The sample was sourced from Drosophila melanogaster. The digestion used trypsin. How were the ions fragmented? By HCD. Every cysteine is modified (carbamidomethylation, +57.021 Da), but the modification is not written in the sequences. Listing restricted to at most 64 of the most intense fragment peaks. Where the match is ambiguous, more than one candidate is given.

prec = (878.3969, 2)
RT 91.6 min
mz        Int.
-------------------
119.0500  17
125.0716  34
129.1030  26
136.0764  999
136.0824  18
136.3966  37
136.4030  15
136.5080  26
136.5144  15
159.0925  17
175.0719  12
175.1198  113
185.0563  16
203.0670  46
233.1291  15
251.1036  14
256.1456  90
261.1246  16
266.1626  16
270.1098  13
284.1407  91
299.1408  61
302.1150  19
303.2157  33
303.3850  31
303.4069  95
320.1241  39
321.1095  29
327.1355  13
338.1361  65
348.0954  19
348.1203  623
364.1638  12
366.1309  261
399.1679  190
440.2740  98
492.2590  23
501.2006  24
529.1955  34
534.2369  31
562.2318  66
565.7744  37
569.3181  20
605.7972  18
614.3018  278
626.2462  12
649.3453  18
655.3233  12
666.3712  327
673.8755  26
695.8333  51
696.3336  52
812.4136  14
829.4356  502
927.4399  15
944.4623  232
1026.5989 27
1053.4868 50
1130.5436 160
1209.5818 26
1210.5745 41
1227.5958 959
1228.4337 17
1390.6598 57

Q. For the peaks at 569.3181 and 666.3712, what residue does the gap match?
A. The two peaks differ by 97.0531; this matches proline (P), residue mass 97.0528.

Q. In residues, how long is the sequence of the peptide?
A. Residues: 13.

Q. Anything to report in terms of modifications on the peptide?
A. No, there is none to report.

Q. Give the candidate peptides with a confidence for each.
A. DSYYPWDYPEHKR
Conf.: 99%
Also possible: nothing close

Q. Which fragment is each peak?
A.
136.0764	Y immonium
159.0925	W immonium
175.0719	a2
175.1198	y1
185.0563	b2-18
203.0670	b2
233.1291	YP-28 internal
251.1036	SY internal
256.1456	PW-28 internal
261.1246	YP internal
266.1626	HK internal
284.1407	PW internal
299.1408	YY-28 internal
302.1150	WD internal
303.2157	y2
327.1355	YY internal
338.1361	a3
348.1203	b3-18
364.1638	PEH internal
366.1309	b3
399.1679	PWD internal
440.2740	y3
492.2590	PEHK internal
501.2006	a4
529.1955	b4
562.2318	YPWD internal
565.7744	y8(2+)
569.3181	y4
614.3018	y9(2+)
626.2462	b5
649.3453	y5-17
666.3712	y5
695.8333	y10(2+)
696.3336	y10(2+)+i
812.4136	y6-17
829.4356	y6
927.4399	y7-17
944.4623	y7
1130.5436	y8
1209.5818	y9-18
1210.5745	y9-17
1227.5958	y9
1390.6598	y10